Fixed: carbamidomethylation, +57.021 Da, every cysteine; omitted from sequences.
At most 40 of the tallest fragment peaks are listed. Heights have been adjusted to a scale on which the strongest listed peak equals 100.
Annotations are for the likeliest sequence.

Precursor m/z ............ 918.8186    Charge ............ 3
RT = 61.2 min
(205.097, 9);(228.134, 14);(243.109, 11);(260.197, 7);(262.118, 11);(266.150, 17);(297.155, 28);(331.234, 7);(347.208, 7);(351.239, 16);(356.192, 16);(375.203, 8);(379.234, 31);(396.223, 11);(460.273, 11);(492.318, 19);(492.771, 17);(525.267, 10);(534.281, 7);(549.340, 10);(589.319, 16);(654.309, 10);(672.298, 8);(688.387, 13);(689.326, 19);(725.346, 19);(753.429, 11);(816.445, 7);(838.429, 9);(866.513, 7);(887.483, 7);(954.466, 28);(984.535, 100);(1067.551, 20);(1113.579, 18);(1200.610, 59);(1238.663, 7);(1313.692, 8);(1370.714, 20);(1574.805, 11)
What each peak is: y2 (260.197); y3 (331.234); y4 (460.273); y5 (589.319); y6 (688.387); y7 (816.445); y8 (887.483); y9 (984.535); y9++ (492.771); y10 (1113.579); y11 (1200.610); y12 (1313.692); y13 (1370.714); y15 (1574.805); b2 (228.134); b3 (356.192); b6 (689.326); b9 (954.466); b10 (1067.551); b6-NH3 (672.298); int GF (205.097); int NQ (243.109); int GFG (262.118); int APP (266.150); int PAQ (297.155); int LGFG (375.203); int PPAI (379.234); int PAQV (396.223); int PPAIL (492.318); int PAQVE (525.267); int PPAILG (549.340); int PAQVEE (654.309)
Peptide: LNQFDAPPAILGFGISEPAQVEEAIK, very strong
Molecular formula: C126H196N30O39
Mass error: +2.3 ppm
Share of listed intensity explained: 87%
Bonds covered: 18 of 25
Source protein: Tryptophan synthase alpha chain (trpA, B6EJA2)
Organism: Aliivibrio salmonicida
Residues the ladder does not order: L1-N2, F4-A6, P7-A9, G12-F13, I25-K26

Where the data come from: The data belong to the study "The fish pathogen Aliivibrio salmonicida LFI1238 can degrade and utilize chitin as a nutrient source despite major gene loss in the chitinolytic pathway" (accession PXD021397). The sample material stems from Aliivibrio salmonicida LFI1238. Protease for the digest: trypsin. Spectra were recorded on Q Exactive using HCD fragmentation.